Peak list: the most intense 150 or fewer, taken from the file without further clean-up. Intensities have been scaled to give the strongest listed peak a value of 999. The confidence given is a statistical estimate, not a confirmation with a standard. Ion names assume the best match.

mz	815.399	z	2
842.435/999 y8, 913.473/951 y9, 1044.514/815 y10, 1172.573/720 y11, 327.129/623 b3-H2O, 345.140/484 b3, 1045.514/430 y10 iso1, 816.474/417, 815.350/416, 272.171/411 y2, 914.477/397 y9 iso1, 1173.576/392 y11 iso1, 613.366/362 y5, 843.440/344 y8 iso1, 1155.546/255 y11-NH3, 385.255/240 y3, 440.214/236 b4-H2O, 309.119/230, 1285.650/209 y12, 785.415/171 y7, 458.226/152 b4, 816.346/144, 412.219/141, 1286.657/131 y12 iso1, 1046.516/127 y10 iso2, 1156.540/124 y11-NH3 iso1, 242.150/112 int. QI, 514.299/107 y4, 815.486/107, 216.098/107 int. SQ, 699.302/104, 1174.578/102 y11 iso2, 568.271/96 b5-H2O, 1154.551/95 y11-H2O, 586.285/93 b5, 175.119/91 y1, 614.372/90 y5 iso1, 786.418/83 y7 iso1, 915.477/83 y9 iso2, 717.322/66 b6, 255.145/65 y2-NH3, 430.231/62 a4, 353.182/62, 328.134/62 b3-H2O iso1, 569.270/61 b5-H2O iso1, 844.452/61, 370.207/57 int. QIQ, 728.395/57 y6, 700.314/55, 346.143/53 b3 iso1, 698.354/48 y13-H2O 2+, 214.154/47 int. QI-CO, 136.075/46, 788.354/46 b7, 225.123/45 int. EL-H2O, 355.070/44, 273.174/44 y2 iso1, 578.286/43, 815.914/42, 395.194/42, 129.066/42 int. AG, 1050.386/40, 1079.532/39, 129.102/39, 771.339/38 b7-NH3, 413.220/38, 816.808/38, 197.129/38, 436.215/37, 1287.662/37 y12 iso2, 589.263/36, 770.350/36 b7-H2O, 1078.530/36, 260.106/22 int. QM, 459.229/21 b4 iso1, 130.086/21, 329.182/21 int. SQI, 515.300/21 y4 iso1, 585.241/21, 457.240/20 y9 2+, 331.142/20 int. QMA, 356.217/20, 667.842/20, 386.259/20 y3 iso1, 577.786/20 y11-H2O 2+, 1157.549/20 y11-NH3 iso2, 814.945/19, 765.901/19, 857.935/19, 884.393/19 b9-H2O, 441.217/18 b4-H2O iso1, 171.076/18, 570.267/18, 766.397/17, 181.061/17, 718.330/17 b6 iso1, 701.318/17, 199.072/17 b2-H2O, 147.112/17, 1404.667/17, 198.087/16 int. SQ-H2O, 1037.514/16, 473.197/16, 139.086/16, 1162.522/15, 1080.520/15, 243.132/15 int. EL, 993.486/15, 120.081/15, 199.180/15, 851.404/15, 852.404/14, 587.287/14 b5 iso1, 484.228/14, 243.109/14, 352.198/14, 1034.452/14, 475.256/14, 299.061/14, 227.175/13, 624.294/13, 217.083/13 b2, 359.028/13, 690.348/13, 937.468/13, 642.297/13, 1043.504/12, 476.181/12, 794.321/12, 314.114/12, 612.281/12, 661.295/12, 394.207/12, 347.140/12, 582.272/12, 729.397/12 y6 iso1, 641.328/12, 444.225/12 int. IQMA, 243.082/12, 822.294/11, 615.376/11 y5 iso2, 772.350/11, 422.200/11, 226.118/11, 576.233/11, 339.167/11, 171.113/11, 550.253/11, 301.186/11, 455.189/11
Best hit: ESQIQMAGGDVELPR
Confidence: 99%
Elemental formula: C67H112N20O25S
Calculated monoisotopic mass: 1628.7828 Da
Explained intensity: 78%
Bonds covered: 13 of 14
Protein match: Complexin-3 (CPLX3, Q8WVH0)
Location: 89-103
Organism: Homo sapiens
Order not shown by the fragments: E1-S2

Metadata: The biological source of the sample is Homo sapiens. Ions fragmented via HCD.